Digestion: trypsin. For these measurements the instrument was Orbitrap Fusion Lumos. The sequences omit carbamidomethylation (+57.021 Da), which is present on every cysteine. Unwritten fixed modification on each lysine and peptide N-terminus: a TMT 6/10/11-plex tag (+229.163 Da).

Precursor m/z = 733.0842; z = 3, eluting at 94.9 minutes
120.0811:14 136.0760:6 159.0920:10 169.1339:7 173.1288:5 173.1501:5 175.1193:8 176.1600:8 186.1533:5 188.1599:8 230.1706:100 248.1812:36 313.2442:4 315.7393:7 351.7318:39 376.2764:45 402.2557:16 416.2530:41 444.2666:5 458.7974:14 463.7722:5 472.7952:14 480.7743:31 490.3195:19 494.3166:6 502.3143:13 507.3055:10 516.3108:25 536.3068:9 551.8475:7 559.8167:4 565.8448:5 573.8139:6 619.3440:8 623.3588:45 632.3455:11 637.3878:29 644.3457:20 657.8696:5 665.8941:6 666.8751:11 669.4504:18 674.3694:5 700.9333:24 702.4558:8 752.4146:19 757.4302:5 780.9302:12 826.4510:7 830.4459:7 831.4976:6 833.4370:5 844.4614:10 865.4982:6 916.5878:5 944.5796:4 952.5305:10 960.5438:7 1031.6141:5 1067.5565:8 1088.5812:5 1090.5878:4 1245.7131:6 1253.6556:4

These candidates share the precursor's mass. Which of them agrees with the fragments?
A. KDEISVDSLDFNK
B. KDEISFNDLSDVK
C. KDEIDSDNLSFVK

A
Match counts for b and y ions: 21 for A, 10 for B and 9 for C.

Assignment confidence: 99%
Fragment ions: y1+ 376.2764 | y2+ 490.3195 | y3+ 637.3878 | y4+ 752.4146 | y5+ 865.4982 | y6+ 952.5305 | y7+ 1067.5565 | y9+ 1253.6556 | b2+ 702.4558 | b2++ 351.7318 | b3+ 831.4976 | b3++ 416.2530 | b4+ 944.5796 | b4++ 472.7952 | b5+ 1031.6141 | b5++ 516.3108 | b6++ 565.8448 | b7+ 1245.7131 | b7++ 623.3588 | b8++ 666.8751 | b10++ 780.9302 | b5-H2O++ 507.3055 | b8-H2O++ 657.8696 | a4+ 916.5878 | imm F 120.0811 | whole tag 230.1706